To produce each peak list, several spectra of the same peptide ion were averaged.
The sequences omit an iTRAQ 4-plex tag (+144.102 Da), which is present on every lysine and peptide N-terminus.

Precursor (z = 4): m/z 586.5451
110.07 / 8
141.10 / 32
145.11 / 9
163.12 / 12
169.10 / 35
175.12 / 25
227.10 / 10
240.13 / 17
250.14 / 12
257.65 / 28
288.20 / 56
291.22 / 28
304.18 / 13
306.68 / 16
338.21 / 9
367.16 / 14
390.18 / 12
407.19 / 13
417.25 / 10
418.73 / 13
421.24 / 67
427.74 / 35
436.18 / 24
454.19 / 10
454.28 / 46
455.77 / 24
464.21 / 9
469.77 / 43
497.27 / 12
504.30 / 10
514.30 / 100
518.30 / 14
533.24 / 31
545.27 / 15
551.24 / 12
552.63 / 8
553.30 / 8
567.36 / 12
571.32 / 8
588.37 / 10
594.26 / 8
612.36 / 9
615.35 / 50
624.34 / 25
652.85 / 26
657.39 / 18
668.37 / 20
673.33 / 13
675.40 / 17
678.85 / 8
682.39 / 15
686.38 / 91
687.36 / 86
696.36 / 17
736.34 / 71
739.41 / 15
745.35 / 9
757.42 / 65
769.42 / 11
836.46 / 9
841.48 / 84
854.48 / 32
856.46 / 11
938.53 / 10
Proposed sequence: GNKSPS(ph)PPPDGSPAATPEIR
Estimated probability: 95%
PTMs: phosphorylation on S6 | Formula: C92[13C]6H160N27[15N]2O35P | Intensity explained: 73% | Backbone bonds with an ion: 11 of 19 | Protein match: Myc box-dependent-interacting protein 1 (Bin1, O08539) | Position in protein: 293-312 | Protein's organism: Mus musculus | Order not shown by the fragments: G1-K3, P5-D10, G11-S12
Assignments:
- 141.10: PA-CO internal
- 145.11: intact tag
- 169.10: PA internal
- 175.12: y_1
- 227.10: PE internal
- 240.13: PAA internal
- 257.65: y_4^2
- 288.20: y_2
- 338.21: b_4^2
- 367.16: PPDG internal
- 407.19: PPPD internal
- 417.25: y_3
- 418.73: y_8-H2O^2
- 421.24: b_6-H3PO4^2
- 427.74: y_8^2
- 454.19: PPDGS internal
- 464.21: PPPDG internal
- 469.77: b_7-H3PO4^2
- 497.27: y_4-NH3
- 514.30: y_4
- 518.30: b_8-H3PO4^2
- 551.24: PPPDGS internal
- 588.37: b_3
- 615.35: y_5
- 624.34: b_10-H3PO4^2
- 652.85: b_11-H3PO4^2
- 657.39: b_4-H2O
- 668.37: y_6-H2O
- 673.33: b_10^2
- 675.40: b_4
- 686.38: y_6
- 696.36: b_12-H3PO4^2
- 736.34: b_12-H2O^2
- 739.41: y_7-H2O
- 745.35: b_12^2
- 757.42: y_7
- 836.46: y_8-H2O
- 841.48: b_6-H3PO4
- 854.48: y_8
- 938.53: b_7-H3PO4

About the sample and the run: Sample species: Mus musculus. The fragmentation method was HCD.